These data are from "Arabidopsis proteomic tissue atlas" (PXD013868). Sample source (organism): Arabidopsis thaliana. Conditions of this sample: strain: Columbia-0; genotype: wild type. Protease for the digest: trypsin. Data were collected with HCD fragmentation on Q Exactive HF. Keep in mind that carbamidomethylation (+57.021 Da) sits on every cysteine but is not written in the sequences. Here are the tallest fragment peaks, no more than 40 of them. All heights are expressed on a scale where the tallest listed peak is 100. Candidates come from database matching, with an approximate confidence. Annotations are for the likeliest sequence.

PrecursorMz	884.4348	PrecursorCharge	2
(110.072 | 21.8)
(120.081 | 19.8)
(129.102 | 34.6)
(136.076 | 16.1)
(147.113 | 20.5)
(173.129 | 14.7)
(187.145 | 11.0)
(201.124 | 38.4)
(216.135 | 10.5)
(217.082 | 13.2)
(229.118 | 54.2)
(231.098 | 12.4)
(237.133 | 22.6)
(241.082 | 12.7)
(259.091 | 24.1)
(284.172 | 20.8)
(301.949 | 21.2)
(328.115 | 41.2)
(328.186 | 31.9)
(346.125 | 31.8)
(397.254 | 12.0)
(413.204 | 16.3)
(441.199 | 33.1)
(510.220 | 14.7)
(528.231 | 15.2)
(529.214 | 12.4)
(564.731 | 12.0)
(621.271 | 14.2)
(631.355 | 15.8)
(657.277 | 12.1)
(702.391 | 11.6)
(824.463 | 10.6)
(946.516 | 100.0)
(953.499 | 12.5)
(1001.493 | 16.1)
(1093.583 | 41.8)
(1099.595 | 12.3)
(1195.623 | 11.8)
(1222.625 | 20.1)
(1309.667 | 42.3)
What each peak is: 147.113 y1 +K, 284.172 y2 +H, 397.254 y3 +L, 631.355 y5 +SF, 702.391 y6 +A, 946.516 y8 +PF, 1093.583 y9 +F, 1222.625 y10 +E, 1309.667 y11 +S, 259.091 b2 +EE, 346.125 b3 +S, 129.102 y1-H2O, 241.082 b2-H2O, 328.115 b3-H2O, 441.199 b4-H2O, 528.231 b5-H2O, 657.277 b6-H2O, 231.098 a2, 173.129 internal SL-CO, 201.124 internal SL, 217.082 internal ES, 110.072 Imm-H, 120.081 Imm-F
Best match: EESLSEFPFASFLHK
Assignment confidence: confident
PTMs: none
Formula: C83H118N18O25
Calculated mass: 1766.8516 Da
Precursor error: +2.0 ppm
Intensity explained: 67%
Bond coverage: 11 of 14
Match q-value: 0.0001
Neutral mass: 1766.855 Da
Order taken from the database: P8-F9, S11-F12